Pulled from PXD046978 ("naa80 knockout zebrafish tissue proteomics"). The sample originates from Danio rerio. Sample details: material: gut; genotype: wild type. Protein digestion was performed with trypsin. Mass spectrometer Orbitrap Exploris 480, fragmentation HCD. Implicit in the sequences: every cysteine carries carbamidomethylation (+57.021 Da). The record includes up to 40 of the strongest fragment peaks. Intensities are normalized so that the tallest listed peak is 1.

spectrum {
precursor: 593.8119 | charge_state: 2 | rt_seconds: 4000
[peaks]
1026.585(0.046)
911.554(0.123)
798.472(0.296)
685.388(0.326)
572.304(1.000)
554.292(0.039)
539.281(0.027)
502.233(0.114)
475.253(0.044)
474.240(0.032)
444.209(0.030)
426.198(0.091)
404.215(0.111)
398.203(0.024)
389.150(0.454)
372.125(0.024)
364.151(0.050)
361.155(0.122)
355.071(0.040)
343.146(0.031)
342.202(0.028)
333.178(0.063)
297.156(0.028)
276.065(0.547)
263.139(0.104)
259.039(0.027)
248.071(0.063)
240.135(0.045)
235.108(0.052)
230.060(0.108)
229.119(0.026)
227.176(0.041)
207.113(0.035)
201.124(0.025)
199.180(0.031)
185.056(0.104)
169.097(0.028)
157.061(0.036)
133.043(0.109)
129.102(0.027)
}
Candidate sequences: {"CDILIPAAGEK": "confident"}
Mods: only the fixed ones
Chemical formula: C51H87N13O17S
Precursor mass error: +2.4 ppm
From protein: glutamate dehydrogenase [NAD(P)(+)] (glud1b, Q6P3L9)
Location: 360-370
Taxon: Danio rerio
Peptide ends: one end was not made by the enzyme
Stretches of unproven order: G9-K11
Ions assigned:
* 333.178 = y3+
* 404.215 = y4+
* 475.253 = y5+
* 572.304 = y6+
* 685.388 = y7+
* 798.472 = y8+
* 911.554 = y9+
* 1026.585 = y10+
* 276.065 = b2+
* 389.150 = b3+
* 502.233 = b4+
* 129.102 = y1-H2O+
* 554.292 = y6-H2O+
* 133.043 = a1+
* 248.071 = a2+
* 361.155 = a3+
* 474.240 = a4+
* 169.097 = internal PA
* 199.180 = internal IL-CO
* 201.124 = internal DI-CO
* 227.176 = internal IL
* 229.119 = internal DI
* 240.135 = internal PAA
* 297.156 = internal PAAG
* 342.202 = internal DIL
* 426.198 = internal PAAGE